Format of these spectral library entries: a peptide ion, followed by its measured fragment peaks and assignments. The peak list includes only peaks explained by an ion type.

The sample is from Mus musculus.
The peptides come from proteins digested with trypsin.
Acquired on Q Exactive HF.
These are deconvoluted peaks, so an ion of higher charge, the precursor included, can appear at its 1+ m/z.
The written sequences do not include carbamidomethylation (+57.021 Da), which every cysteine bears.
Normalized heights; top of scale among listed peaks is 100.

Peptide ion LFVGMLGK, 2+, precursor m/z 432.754
pico 147.1128 intens. 9 [y1], pico 186.1237 intens. 5 [y2-H2O], pico 189.0691 intens. 1 [int(GM)], pico 204.1344 intens. 27 [y2], pico 219.1490 intens. 4 [int(FV-CO)], pico 233.1648 intens. 73 [a2], pico 247.1445 intens. 2 [int(FV)], pico 261.1598 intens. 31 [b2], pico 288.1375 intens. 15 [int(VGM)], pico 302.1529 intens. 4 [int(GML)]
pico 304.1650 intens. 5 [int(FVG)], pico 317.2183 intens. 26 [y3], pico 359.1740 intens. 1 [int(GMLG)], pico 401.2213 intens. 2 [int(VGML)], pico 430.2485 intens. 2 [y4-H2O], pico 448.2593 intens. 6 [y4], pico 505.2801 intens. 46 [y5], pico 604.3488 intens. 100 [y6], pico 751.4172 intens. 35 [y7]
Certainty: very high